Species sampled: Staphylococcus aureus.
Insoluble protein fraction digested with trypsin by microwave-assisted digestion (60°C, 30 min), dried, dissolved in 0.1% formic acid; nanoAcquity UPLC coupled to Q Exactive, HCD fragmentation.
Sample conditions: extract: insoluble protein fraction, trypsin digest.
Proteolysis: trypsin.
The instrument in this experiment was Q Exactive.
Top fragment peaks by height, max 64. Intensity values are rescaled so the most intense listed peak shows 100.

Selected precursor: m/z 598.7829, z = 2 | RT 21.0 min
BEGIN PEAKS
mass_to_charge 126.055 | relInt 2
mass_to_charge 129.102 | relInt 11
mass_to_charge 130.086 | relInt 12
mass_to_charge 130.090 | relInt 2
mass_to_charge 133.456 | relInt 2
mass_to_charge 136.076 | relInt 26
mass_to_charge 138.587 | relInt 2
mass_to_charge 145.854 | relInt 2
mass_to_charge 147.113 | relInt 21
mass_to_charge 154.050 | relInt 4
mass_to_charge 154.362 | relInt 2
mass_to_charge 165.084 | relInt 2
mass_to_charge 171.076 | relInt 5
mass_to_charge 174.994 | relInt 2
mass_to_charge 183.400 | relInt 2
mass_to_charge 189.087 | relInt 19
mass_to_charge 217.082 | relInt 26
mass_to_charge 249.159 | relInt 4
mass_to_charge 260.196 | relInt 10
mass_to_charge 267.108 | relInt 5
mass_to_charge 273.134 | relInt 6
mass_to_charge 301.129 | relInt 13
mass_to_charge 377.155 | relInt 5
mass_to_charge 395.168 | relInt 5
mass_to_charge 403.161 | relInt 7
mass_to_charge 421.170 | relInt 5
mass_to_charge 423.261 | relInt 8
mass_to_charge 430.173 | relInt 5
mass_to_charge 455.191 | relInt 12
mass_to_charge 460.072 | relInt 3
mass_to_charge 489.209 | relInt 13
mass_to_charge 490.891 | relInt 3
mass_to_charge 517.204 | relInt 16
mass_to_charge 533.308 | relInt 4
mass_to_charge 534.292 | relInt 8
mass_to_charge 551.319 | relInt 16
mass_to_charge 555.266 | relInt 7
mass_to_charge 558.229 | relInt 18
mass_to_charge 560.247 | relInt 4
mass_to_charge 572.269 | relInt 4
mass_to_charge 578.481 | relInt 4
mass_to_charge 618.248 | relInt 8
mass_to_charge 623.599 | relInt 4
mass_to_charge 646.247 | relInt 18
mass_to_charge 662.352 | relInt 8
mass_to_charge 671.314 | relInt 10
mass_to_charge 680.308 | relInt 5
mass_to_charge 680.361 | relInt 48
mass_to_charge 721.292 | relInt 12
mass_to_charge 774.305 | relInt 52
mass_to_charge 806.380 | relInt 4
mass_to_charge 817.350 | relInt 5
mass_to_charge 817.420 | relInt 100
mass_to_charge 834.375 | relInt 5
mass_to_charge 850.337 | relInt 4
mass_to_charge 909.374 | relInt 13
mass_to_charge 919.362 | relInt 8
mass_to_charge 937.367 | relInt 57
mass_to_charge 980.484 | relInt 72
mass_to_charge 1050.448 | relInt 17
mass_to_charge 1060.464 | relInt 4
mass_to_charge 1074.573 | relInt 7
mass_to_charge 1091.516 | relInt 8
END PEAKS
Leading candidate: SEYHEQYLK
Confidence in the match: 99%
Modifications: none | Formula: C54H77N13O18 | Calculated mass: 1195.5510 Da | Error: +0.2 ppm | Matched intensity: 85% | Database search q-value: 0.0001 | Precursor neutral mass: 1195.551 Da | Order taken from the database: none
Ion assignments: 129.10 -> y1-H2O | 130.09 -> y1-NH3 | 136.08 -> immonium Y | 147.11 -> y1 | 189.09 -> a2 | 217.08 -> b2 | 260.20 -> y2 | 267.11 -> int(HE) | 273.13 -> int(YH-CO) | 301.13 -> int(YH) | 377.16 -> int(HEQ-H2O) | 395.17 -> int(HEQ) | 403.16 -> int(EQY-H2O) | 421.17 -> int(EQY) | 423.26 -> y3 | 430.17 -> int(EYH) | 489.21 -> a4 | 517.20 -> b4 | 533.31 -> y4-H2O | 534.29 -> y4-NH3 | 551.32 -> y4 | 555.27 -> y8^2+ | 558.23 -> int(YHEQ) | 618.25 -> a5 | 646.25 -> b5 | 662.35 -> y5-H2O | 680.36 -> y5 | 774.31 -> b6 | 817.42 -> y6 | 909.37 -> a7 | 919.36 -> b7-H2O | 937.37 -> b7 | 980.48 -> y7 | 1050.45 -> b8 | 1091.52 -> y8-H2O